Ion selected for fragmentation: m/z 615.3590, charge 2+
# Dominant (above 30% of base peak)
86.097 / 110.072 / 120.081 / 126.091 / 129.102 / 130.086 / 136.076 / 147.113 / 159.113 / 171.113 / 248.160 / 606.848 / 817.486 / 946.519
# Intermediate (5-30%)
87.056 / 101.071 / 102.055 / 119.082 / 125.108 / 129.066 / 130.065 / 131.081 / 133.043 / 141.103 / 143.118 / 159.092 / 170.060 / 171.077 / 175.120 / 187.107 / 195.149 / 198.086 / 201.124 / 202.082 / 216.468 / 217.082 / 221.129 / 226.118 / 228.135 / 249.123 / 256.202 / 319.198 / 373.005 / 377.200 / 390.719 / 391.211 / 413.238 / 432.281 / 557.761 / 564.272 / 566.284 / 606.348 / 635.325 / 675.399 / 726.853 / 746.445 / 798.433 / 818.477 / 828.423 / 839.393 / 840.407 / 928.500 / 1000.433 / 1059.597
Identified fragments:
| m/z | ion |
|---|---|
| 86.10 | L/I immonium |
| 102.06 | E immonium |
| 129.10 | y(1)-H2O |
| 130.09 | y(1)-NH3 |
| 143.12 | a(1) |
| 147.11 | y(1) |
| 171.11 | b(1) |
| 248.16 | y(2) |
| 256.20 | a(2) |
| 319.20 | y(3) |
| 390.72 | b(8)-H2O++ |
| 391.21 | b(8)-NH3++ |
| 413.24 | b(3) |
| 432.28 | y(4) |
| 606.35 | parent-H2O++ |
| 606.85 | parent-NH3++ |
| 675.40 | y(7) |
| 746.45 | y(8) |
| 798.43 | b(8) |
| 817.49 | y(9) |
| 928.50 | y(10)-H2O |
| 946.52 | y(10) |
| 1059.60 | y(11) |
Potential peptides: {"[Acetyl]-KLEAAATALATK": 0.90}
Modifications: acetylation on the N-terminus
Elemental formula: C54H96N14O18
Calculated mass: 1228.7027 Da
Share of listed intensity explained: 47%
Bonds covered: 9 of 11
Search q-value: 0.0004
Protein match: Large ribosomal subunit protein uL4 (Rpl4, Q9D8E6)
Protein positions: 353-364
Organism: Mus musculus
Observed mass: 1228.703 Da
Residues whose order the peaks leave open: A6-A8

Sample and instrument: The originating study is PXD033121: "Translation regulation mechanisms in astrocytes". Taxon: Mus musculus. The proteins were cleaved with trypsin. Recorded with HCD fragmentation (instrument: Q Exactive HF).